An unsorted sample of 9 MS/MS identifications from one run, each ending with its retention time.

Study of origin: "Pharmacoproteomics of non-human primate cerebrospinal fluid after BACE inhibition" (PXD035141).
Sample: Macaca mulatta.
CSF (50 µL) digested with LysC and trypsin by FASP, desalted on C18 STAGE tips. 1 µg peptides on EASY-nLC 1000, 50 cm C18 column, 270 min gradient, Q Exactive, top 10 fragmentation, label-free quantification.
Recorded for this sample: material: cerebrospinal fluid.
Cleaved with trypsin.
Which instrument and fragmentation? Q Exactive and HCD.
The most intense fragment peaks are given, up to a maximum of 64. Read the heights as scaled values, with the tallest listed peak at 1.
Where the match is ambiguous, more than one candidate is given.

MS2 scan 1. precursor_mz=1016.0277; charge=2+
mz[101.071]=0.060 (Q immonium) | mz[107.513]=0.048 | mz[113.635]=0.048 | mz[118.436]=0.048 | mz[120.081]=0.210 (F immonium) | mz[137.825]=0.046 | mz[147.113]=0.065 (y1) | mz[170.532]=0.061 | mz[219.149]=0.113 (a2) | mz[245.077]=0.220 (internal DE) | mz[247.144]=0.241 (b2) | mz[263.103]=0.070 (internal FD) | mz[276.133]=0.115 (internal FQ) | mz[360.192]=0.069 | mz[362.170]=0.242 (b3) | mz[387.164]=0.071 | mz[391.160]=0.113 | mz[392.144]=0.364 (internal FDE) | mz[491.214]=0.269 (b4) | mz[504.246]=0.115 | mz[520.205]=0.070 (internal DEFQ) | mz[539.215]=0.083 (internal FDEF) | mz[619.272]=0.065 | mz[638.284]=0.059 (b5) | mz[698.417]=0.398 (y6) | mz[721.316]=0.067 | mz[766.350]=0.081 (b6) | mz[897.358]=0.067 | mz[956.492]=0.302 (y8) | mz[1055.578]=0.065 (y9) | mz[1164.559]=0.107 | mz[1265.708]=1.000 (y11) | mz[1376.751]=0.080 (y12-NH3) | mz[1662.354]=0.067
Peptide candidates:
1. VFDEFQPLVEEPQNLVK - almost certain
Retention time: 198.6 min

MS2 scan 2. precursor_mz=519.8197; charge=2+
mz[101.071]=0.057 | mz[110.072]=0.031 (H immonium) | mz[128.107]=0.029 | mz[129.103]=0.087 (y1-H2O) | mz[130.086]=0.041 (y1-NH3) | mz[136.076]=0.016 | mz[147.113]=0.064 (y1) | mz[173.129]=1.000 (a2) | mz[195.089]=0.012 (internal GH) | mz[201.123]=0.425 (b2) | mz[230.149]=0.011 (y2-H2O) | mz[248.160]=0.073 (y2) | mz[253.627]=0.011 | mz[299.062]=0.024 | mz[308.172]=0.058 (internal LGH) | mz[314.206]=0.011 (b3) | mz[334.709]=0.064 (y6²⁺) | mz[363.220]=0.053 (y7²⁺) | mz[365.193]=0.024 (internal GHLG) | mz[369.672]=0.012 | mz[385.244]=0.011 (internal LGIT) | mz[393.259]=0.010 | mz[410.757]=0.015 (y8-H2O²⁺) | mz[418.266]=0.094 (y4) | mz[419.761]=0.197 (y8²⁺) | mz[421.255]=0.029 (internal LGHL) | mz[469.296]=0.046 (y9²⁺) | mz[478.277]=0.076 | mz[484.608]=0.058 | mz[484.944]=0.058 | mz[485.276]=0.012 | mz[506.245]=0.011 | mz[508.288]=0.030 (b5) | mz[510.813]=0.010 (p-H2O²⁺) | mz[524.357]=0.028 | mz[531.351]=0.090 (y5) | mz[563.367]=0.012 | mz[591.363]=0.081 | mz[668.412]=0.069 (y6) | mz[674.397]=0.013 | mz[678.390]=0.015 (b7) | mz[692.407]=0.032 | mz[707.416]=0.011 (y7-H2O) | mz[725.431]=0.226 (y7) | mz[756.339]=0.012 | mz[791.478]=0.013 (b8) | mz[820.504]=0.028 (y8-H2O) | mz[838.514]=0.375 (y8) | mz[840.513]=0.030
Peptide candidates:
1. TVLGHLGITK - almost certain
Retention time: 62.2 min

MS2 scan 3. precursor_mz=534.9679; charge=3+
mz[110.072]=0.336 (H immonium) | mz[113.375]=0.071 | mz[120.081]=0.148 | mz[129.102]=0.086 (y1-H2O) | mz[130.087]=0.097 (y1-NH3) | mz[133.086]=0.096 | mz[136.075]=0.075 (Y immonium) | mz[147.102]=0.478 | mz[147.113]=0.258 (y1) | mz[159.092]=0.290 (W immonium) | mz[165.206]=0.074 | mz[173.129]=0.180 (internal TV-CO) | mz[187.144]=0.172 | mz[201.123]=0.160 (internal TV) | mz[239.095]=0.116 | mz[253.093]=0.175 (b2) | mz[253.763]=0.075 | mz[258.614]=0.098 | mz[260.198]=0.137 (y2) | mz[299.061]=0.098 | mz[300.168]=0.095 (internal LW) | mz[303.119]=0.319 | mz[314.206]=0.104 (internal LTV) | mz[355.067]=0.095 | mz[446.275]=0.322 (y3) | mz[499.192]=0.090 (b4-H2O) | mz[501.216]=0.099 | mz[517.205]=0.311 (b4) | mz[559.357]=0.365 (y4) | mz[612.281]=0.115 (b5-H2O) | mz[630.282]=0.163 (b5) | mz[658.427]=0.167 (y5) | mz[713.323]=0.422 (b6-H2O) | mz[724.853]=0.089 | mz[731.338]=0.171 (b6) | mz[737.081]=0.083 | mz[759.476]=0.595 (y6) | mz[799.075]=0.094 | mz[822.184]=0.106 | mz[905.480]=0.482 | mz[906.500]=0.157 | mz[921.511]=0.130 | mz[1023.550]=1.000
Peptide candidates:
1. HDYTLTLTVLWLK - almost certain
Retention time: 170.4 min

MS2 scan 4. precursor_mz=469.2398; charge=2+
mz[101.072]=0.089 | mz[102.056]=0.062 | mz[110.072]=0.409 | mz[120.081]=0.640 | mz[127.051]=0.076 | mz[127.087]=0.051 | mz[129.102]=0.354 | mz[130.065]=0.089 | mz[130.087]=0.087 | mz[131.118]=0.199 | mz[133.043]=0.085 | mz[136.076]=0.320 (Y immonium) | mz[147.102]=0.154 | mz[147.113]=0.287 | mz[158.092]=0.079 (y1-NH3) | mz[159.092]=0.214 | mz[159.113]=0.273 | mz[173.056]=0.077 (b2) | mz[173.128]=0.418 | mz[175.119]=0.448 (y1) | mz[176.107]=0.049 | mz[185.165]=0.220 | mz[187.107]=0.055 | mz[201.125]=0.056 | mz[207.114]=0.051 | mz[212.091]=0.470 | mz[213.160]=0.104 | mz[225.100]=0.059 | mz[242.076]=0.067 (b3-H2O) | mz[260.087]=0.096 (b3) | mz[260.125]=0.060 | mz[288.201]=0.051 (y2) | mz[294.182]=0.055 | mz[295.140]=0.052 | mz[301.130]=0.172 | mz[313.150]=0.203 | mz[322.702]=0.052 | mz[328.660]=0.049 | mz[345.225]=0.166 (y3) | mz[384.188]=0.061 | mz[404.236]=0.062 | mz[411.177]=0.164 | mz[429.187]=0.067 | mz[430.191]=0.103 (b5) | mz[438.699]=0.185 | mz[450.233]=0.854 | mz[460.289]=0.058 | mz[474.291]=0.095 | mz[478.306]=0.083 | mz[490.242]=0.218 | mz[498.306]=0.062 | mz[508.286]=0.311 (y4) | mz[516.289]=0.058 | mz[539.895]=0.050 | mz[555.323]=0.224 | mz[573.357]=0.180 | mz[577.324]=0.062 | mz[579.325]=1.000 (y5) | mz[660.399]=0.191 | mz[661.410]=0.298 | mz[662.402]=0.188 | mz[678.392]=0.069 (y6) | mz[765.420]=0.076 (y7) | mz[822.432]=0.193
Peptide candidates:
1. GDSVAYGLR - almost certain
Retention time: 52.6 min

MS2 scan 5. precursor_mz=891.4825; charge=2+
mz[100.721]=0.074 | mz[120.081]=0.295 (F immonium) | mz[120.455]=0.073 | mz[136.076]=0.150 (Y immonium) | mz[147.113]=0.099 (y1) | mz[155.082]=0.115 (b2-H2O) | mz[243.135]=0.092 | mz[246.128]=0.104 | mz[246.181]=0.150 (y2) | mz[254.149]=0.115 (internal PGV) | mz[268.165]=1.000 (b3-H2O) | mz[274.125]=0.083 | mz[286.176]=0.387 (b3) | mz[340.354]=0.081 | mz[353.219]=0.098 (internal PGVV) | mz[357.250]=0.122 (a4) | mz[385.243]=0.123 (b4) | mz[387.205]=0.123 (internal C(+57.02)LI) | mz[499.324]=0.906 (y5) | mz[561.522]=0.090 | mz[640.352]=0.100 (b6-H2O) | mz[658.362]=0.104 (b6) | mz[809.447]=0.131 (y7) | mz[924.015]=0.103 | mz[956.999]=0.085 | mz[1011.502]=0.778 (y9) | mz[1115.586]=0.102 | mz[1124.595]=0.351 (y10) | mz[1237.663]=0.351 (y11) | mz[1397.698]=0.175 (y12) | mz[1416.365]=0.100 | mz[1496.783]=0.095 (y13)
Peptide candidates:
1. ATLVC(+57.02)LISDFYPGVVK - almost certain
Retention time: 199.9 min

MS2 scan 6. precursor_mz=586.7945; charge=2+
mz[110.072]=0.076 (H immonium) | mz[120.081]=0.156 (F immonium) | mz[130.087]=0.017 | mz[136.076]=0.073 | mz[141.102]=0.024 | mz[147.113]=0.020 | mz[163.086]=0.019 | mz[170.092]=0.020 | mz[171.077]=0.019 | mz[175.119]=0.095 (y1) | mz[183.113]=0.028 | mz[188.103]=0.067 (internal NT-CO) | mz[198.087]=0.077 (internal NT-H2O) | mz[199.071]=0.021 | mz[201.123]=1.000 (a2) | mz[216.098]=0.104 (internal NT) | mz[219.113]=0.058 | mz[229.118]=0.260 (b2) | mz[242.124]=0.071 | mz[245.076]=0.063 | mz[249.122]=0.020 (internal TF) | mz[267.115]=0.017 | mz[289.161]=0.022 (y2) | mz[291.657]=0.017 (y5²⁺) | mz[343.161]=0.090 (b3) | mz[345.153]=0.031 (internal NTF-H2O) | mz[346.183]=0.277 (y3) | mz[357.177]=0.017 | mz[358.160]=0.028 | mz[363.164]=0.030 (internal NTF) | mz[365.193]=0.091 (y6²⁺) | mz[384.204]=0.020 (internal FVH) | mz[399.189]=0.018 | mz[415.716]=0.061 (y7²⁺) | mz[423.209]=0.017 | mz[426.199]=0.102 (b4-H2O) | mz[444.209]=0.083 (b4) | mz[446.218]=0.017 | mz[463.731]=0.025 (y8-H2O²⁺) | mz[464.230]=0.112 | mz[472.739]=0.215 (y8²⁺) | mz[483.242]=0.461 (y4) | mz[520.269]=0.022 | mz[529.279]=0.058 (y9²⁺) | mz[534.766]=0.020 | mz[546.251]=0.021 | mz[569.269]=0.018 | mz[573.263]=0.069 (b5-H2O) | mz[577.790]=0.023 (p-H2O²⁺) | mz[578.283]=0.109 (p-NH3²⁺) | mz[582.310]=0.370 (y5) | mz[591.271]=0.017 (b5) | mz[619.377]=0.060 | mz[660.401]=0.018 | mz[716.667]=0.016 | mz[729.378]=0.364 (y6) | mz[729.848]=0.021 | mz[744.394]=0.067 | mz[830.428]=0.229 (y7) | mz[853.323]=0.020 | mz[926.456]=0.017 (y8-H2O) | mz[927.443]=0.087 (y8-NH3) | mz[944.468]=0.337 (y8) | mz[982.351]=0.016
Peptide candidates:
1. DINTFVHGNR - almost certain
Retention time: 56.0 min

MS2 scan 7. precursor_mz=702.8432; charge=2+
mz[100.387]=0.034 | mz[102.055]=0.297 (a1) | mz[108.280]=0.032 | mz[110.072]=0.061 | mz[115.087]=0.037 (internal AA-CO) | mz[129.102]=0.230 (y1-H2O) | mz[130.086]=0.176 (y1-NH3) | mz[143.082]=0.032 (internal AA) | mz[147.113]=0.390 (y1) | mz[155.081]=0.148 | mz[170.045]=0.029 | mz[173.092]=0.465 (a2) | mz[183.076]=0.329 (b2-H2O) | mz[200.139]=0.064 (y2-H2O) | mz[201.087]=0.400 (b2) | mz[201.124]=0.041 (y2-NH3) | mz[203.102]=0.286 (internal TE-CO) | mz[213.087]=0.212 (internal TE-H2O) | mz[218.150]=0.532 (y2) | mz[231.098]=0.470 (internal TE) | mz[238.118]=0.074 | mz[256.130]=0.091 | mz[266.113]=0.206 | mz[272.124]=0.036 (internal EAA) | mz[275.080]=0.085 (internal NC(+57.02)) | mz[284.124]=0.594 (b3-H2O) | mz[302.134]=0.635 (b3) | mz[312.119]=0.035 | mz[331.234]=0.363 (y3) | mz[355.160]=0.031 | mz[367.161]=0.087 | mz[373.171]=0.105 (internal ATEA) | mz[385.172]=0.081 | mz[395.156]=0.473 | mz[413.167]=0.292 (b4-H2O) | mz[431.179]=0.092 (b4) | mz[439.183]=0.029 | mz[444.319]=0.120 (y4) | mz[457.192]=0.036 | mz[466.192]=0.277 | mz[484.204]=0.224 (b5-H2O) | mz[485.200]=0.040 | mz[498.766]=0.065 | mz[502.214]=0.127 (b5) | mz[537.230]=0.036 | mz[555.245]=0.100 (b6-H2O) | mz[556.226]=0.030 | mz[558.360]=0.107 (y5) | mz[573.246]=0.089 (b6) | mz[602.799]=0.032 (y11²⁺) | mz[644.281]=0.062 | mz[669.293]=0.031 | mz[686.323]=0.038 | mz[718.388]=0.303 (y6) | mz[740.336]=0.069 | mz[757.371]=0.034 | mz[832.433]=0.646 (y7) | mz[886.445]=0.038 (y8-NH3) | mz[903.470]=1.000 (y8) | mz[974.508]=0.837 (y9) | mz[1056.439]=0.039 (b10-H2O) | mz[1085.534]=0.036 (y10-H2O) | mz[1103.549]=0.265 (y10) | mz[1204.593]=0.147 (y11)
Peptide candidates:
1. EATEAANC(+57.02)NLLAK - almost certain
Retention time: 60.1 min

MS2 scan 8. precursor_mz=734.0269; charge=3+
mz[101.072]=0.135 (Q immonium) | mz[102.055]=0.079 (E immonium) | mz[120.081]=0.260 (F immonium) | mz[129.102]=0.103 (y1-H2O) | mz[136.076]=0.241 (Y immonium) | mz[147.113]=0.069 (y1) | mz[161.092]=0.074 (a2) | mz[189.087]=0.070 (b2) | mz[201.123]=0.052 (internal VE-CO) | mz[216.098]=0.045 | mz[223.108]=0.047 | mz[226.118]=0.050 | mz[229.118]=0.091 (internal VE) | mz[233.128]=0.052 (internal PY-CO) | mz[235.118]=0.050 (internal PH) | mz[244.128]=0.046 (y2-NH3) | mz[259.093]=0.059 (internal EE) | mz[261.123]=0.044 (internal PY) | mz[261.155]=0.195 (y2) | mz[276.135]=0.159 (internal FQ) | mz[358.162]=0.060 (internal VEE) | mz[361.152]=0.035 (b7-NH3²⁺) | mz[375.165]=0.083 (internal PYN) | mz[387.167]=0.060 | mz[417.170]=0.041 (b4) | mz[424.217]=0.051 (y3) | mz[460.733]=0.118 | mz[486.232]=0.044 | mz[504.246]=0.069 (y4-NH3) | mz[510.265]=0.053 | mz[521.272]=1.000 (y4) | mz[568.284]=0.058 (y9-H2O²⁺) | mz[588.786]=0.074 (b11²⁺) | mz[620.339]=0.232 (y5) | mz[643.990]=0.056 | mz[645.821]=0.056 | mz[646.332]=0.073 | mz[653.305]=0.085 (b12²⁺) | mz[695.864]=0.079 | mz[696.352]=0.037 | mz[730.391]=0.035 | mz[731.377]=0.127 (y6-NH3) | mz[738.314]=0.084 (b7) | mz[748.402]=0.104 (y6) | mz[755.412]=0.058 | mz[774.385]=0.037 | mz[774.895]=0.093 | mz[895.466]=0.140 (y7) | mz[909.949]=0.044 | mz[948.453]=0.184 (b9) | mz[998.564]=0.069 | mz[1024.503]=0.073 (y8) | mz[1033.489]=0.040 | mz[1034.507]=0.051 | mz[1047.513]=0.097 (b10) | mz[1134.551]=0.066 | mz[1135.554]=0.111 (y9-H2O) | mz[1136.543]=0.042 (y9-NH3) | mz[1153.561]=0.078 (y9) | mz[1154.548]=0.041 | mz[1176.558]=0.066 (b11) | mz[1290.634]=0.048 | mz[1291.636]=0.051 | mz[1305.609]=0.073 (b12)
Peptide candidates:
1. TSNNPHSPIVEEFQVPYNK - almost certain
Retention time: 101.8 min

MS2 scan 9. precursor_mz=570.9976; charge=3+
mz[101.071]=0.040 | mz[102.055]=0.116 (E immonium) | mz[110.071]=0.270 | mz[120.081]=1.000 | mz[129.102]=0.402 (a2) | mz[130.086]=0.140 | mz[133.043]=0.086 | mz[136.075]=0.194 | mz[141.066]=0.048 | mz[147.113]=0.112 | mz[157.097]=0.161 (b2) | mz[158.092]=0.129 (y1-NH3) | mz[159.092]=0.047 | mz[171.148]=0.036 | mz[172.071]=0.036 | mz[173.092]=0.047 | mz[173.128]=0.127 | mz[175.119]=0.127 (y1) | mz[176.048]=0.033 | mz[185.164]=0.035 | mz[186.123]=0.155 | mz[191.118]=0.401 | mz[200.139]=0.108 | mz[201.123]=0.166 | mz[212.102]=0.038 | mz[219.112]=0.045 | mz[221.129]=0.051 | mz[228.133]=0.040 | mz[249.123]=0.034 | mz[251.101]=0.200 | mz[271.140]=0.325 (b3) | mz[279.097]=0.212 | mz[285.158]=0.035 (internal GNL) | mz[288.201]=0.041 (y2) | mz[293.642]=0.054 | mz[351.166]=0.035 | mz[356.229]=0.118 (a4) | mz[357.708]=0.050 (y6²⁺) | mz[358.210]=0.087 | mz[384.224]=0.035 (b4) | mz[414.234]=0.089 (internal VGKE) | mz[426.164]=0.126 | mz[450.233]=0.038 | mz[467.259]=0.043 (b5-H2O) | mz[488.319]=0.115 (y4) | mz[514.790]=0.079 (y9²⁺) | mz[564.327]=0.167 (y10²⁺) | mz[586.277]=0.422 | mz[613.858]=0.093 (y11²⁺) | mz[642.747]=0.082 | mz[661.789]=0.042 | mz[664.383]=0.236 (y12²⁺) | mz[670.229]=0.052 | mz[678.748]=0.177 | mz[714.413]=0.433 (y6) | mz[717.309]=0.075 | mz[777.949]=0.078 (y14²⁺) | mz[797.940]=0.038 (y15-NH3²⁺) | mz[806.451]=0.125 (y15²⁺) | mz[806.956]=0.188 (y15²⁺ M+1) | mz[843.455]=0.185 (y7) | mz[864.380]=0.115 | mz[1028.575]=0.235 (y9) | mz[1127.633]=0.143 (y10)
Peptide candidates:
1. VGNLTVVGKEPESILR - almost certain
Retention time: 99.1 min